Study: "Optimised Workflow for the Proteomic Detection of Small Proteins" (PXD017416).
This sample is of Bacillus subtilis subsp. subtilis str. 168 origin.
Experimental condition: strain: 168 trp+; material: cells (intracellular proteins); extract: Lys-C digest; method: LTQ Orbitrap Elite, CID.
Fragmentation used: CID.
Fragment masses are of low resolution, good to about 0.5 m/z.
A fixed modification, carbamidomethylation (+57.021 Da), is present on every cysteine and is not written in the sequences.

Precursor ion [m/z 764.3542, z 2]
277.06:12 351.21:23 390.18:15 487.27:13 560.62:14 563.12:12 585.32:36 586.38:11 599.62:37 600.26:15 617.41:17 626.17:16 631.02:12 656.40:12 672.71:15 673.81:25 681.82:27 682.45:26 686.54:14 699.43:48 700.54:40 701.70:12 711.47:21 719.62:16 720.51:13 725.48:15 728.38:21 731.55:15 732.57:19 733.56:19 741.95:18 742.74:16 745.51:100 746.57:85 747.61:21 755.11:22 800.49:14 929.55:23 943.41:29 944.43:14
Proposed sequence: KVDEITNETM(ox)GQF
P(correct): 0.99
Modifications: oxidation on M10 | Chemical formula: C64H102N16O25S | Calculated mass: 1526.6923 Da | Precursor error: +1.0 ppm | Cleavages seen: 5 of 12 | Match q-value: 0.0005 | Protein match: Nucleoid-associated protein YaaK (yaaK, P24281) | Position in protein: 85-97 | Organism: Bacillus subtilis | Measured neutral mass: 1526.694 Da | Specificity: one end was not made by the enzyme
Fragment annotation: {"y3": 351.21, "b5": 585.32, "b5+i": 586.38, "b6": 686.54, "y6": 728.38, "b7": 800.49, "b8": 929.55, "y8": 943.41, "y8+i": 944.43}